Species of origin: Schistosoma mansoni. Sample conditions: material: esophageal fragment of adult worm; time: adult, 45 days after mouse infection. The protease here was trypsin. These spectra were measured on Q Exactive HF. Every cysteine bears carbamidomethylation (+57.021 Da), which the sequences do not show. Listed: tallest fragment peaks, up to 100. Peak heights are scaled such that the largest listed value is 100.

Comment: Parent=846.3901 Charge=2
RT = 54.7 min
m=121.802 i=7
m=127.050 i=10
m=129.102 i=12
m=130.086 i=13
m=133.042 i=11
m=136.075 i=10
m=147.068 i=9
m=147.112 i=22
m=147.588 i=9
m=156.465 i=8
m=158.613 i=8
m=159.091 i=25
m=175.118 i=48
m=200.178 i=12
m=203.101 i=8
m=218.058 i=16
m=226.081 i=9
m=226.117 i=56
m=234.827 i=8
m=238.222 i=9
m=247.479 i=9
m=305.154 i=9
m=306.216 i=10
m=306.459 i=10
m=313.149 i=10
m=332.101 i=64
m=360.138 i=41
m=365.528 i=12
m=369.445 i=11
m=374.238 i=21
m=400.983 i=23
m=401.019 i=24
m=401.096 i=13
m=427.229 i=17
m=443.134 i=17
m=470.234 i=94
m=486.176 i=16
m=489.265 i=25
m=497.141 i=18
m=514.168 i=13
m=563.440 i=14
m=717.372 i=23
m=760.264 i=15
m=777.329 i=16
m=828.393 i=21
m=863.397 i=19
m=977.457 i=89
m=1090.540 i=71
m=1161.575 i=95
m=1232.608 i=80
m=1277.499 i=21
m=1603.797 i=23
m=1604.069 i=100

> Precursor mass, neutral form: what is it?
Take the m/z, subtract 1.00728, multiply what remains by 2, and you get 1690.766 Da.

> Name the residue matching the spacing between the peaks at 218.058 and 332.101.
The spacing of 114.043 matches asparagine (N), whose residue mass is 114.043.

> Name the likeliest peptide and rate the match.
CGNQAALMELDDNLK
Confidence: 0.99

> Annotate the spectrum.
129.10 y1-H2O | 130.09 y1-NH3 | 133.04 a1 | 147.11 y1 | 218.06 b2 | 332.10 b3 | 374.24 y3 | 443.13 b4-NH3 | 489.27 y4 | 514.17 b5-NH3 | 717.37 y6 | 977.46 y8 | 1090.54 y9 | 1161.58 y10 | 1232.61 y11

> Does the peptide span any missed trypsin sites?
Count: 0.

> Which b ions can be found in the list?
b2 and b3.